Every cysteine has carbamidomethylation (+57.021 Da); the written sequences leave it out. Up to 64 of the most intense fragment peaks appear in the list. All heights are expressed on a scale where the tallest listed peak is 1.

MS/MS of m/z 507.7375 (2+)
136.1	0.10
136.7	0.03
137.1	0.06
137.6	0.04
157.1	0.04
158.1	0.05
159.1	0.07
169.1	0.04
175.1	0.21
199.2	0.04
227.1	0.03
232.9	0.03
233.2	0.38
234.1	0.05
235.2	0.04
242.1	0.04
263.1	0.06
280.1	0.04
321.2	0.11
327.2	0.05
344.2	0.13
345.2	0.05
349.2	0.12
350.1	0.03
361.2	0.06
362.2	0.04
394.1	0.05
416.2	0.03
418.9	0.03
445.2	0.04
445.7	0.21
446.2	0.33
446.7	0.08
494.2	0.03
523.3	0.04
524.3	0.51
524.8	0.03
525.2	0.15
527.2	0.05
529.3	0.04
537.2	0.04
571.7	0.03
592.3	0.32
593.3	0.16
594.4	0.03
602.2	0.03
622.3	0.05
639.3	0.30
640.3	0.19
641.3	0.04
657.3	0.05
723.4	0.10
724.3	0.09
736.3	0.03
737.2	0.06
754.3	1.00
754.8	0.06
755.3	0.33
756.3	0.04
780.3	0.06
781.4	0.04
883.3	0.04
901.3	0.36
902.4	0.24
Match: LFDDYWR
Conf.: high, 99%
Mods: none
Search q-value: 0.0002
Protein's organism: Trichodesmium erythraeum
Matched peaks: y1 at 175.1; y2 at 361.2; y3 at 524.3; y4 at 639.3; y5 at 754.3; y6 at 901.3; y1-H2O at 157.1; y1-NH3 at 158.1; y2-NH3 at 344.2; y4-NH3 at 622.3; y5-H2O at 736.3; y5-NH3 at 737.2; y6-H2O at 883.3; a2 at 233.2; Imm-Y at 136.1; Imm-W at 159.1; y6 isotope at 902.4

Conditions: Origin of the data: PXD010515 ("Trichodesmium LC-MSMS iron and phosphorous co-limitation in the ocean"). The sample derives from Trichodesmium erythraeum IMS101. Recorded for this sample: strain: IMS101. Proteolytic enzyme: trypsin. The instrument used was Orbitrap Fusion. Expect fragment mass errors of up to 0.5 m/z.